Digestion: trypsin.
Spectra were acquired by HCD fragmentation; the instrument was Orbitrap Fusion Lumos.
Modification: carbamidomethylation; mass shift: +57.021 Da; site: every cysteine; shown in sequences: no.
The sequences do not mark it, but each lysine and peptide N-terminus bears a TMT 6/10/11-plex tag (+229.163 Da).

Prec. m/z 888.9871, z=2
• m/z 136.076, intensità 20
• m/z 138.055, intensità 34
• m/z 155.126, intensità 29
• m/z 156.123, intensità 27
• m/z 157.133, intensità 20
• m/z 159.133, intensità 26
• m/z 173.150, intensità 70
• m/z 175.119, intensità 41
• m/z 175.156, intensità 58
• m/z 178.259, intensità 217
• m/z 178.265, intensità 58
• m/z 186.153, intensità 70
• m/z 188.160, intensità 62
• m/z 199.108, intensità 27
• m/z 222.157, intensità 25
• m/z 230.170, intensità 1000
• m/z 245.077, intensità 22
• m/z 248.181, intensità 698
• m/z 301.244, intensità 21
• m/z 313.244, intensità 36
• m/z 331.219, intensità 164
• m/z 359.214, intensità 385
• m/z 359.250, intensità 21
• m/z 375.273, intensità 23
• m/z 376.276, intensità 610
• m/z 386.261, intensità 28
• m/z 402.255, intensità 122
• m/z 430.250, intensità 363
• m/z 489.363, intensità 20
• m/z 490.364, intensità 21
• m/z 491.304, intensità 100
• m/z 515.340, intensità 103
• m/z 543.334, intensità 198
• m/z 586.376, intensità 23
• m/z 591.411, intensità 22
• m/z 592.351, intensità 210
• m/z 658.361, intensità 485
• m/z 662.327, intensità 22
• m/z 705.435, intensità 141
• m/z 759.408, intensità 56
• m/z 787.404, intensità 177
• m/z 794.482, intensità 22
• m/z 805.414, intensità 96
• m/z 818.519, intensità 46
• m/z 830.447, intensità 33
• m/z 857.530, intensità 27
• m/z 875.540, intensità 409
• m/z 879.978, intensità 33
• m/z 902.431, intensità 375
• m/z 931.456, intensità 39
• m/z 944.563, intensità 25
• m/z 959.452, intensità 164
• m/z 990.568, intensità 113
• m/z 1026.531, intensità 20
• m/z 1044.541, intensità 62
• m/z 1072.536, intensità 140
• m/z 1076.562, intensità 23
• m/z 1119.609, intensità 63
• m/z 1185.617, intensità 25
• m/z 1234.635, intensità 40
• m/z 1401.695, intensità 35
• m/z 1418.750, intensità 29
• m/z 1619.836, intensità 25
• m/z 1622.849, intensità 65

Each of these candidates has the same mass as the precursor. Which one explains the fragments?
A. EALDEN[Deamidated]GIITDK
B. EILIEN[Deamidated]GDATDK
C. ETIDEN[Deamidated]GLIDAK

A

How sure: firm
Fragment assignments: 230.170 (whole tag), 376.276 (y1), 658.361 (b4), 875.540 (y6), 359.214 (b1), 902.431 (b6), 430.250 (b2), 592.351 (y3), 543.334 (b3), 787.404 (b5), 959.452 (b7), 331.219 (a1), 705.435 (y4), 1072.536 (b8), 402.255 (a2), 990.568 (y7), 515.340 (a3), 491.304 (y2), 1119.609 (y8), 1044.541 (a8), 759.408 (a5), 818.519 (y5), 1234.635 (y9), 931.456 (a7), 1401.695 (b11), 879.978 (precursor-H2O^2), 1418.750 (y11), 857.530 (y6-H2O), 1185.617 (b9), 245.077 (DE internal), 359.250 (y1-NH3)